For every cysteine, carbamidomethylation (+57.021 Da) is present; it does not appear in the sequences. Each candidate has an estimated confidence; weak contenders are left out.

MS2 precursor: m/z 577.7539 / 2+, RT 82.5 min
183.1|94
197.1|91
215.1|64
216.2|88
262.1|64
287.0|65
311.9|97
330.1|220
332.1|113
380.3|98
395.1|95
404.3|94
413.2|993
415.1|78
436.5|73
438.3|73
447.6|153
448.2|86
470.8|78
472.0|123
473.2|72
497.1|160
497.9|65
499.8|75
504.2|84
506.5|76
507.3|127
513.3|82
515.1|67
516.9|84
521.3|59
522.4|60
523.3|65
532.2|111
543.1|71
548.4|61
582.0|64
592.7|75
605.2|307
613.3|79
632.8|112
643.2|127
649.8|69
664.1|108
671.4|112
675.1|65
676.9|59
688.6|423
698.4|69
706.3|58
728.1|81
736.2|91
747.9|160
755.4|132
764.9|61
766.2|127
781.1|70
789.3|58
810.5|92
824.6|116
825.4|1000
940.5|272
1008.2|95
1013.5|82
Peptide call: [Formyl]-DADPDTFFAK
Confidence in the match: 0.75
Also possible: none of these (confidence 0.25)
Observed mass: 1153.493 Da
Fragment matches: b2-18 (197.1), b2 (215.1), b3 (330.1), y7^2 (413.2), y8^2 (470.8), y5 (613.3), b6 (643.2), y7 (825.4), y8 (940.5)

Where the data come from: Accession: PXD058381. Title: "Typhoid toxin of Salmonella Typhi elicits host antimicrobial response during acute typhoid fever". Taxon: Homo sapiens. Experimental condition: material: blood plasma, immunodepleted of 14 abundant proteins. Proteins were cut into peptides with trypsin. Fragmentation was carried out by CID, with LTQ Orbitrap Elite as the instrument. Fragment m/z values are accurate only to about 0.5.